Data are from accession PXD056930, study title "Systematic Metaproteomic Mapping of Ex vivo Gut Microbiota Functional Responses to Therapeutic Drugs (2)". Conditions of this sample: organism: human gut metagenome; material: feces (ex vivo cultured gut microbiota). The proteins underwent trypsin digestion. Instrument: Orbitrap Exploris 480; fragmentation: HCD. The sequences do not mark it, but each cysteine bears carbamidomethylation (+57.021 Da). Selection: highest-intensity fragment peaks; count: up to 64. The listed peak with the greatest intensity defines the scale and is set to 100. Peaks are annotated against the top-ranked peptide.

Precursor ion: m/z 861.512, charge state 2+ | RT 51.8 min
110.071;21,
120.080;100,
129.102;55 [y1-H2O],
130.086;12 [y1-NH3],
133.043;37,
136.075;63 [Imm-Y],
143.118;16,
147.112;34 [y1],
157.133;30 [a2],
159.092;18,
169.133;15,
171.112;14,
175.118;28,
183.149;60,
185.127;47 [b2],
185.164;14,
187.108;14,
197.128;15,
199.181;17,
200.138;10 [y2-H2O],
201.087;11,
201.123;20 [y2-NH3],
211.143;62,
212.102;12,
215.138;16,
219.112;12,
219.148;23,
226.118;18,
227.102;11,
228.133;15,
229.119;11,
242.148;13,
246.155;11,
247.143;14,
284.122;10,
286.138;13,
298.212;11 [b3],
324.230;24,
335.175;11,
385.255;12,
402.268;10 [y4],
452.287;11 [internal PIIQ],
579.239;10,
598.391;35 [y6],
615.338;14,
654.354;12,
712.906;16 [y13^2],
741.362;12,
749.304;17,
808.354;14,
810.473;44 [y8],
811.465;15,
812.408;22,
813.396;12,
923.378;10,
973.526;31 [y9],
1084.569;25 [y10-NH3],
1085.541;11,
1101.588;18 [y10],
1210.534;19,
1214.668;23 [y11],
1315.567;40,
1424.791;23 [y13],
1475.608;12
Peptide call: ALLPIIQYPDPVLAAK (0.99)
PTMs: none
Bond coverage: 9 of 15
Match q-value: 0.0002
Precursor neutral mass: 1721.009 Da
Order not shown by the fragments: A1-L2, P4-I5, P9-D10, P11-V12, L13-A15